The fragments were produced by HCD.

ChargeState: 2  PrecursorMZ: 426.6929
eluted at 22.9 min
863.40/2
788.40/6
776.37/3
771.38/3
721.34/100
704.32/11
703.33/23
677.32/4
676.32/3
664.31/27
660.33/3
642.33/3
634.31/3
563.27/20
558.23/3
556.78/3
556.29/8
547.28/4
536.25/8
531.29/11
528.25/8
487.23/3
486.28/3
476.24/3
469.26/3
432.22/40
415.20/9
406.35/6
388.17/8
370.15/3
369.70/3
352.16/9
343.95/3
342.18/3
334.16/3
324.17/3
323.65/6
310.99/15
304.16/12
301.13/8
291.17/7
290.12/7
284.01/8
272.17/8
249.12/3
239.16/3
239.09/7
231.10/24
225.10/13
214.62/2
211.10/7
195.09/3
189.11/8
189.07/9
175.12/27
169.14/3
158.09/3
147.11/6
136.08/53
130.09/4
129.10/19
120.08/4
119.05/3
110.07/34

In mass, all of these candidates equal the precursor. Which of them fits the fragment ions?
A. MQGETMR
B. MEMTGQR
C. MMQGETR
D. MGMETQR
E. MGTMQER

Final answer: E, MGTMQER. Matching the b and y ions to the spectrum gives 3 for A, 2 for B, 2 for C, 4 for D and 8 for E.

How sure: almost certain
Peak labels: 158.09 y1-NH3; 175.12 y1; 189.07 b2; 290.12 b3; 304.16 y2; 323.65 y5-H2O++; 352.16 y6-H2O++; 415.20 y3-NH3; 432.22 y3; 563.27 y4; 664.31 y5; 703.33 y6-H2O; 721.34 y6